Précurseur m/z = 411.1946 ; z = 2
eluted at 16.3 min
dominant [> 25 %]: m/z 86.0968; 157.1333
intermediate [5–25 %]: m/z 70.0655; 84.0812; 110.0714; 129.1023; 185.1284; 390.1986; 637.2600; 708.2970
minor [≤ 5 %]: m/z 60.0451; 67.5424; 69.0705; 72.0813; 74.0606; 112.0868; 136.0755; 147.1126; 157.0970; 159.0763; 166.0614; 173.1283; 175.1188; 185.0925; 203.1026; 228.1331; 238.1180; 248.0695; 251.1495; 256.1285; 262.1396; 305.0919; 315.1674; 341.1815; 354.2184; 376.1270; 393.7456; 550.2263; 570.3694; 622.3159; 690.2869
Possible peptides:
1) IASC[Carbamidomethyl]GADK, confident, 99%
Modifications: carbamidomethylation on C4; Mass error: -0.3 ppm; Cleavages seen: 6 of 7; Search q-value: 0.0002; From protein: Apoptotic protease-activating factor 1 (APAF1, O14727); Protein positions: 630-637
Annotated peaks:
| m/z | ion |
|---|---|
| 86.0968 | imm L/I |
| 157.1333 | a2 |
| 637.2600 | y6 |
| 708.2970 | y7 |
| 185.1284 | b2 |
| 84.0812 | imm K-NH3 |
| 129.1023 | y1-H2O |
| 390.1986 | y4 |
| 550.2263 | y5 |
| 262.1396 | y2 |
| 147.1126 | y1 |
| 60.0451 | imm S |
| 248.0695 | internal SC[Carbamidomethyl] |
| 690.2869 | y7-H2O |
| 376.1270 | internal ASC[Carbamidomethyl]G |
| 315.1674 | y3-H2O |
| 305.0919 | internal SC[Carbamidomethyl]G |
| 159.0763 | internal AS |

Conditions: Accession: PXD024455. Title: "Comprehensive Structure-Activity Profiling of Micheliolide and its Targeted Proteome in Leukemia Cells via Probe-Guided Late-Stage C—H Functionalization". Material from Homo sapiens was analysed. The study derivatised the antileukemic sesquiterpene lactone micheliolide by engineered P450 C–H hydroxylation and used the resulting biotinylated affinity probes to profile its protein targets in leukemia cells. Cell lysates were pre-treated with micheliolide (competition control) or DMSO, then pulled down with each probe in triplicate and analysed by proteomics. Recorded for this sample: strain: M9-ENL1; material: cell lysate; extract: neutravidin pull-down with biotinylated micheliolide probe. Proteolytic enzyme: trypsin. Acquisition details: instrument Q Exactive Plus, fragmentation HCD.